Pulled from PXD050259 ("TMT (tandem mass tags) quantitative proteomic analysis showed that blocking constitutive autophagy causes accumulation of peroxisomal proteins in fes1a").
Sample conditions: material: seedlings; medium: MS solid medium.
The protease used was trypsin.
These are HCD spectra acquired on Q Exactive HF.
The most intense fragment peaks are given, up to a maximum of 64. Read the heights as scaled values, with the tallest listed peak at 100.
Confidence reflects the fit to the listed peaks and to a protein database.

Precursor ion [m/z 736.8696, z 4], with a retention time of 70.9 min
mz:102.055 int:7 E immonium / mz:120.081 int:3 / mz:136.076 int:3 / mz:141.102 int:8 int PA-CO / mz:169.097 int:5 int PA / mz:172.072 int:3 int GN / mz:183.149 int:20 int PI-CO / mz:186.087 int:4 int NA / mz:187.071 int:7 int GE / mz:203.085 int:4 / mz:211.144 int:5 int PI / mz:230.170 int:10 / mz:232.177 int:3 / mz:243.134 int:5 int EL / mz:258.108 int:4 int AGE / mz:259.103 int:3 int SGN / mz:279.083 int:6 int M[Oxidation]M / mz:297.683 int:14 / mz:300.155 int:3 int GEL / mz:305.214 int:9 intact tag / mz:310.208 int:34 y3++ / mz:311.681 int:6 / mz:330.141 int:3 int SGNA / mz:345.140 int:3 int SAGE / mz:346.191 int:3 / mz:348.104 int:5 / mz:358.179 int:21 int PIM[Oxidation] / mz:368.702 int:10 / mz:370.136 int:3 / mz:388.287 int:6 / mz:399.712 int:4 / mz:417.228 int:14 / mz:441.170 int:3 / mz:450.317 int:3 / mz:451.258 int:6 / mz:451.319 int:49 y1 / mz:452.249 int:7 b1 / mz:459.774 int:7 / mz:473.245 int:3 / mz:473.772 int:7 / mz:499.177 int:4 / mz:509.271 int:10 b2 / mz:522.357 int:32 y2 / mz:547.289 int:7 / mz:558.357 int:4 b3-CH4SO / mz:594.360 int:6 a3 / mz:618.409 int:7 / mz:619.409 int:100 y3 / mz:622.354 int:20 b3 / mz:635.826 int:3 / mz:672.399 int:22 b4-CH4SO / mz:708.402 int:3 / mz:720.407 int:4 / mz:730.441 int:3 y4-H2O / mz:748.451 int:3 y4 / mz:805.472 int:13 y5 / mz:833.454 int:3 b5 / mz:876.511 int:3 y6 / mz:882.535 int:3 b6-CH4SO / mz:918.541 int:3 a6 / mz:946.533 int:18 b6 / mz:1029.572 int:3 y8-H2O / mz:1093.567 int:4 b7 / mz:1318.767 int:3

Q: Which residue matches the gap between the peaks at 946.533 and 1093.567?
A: Observed 147.034, residue mass 147.035, matched to methionine (M) with oxidation.

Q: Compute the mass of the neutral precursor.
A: 2943.449 Da, where the mass equals 4 times (m/z − 1.00728).

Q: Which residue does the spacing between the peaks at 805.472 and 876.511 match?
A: The distance between the peaks is 71.039, which fits the residue mass of alanine (A), 71.037.

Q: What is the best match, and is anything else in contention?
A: [TMTpro]-M[Oxidation]GINPIM[Oxidation]MSAGELESGNAGEPAK[TMTpro]
How sure: 0.90
Could also be: none found

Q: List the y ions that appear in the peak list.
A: y1, y2, y3, y4, y5 and y6.

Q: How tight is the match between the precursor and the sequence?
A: By calculation the m/z is 736.8732, which means an error of -4.9 ppm.

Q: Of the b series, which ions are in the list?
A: b1, b2, b3, b5, b6 and b7.

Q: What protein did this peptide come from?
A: Ribulose bisphosphate carboxylase/oxygenase activase, chloroplastic (RCA, P10896), residues 182 to 204 (not unique: other genes encoding it, 1).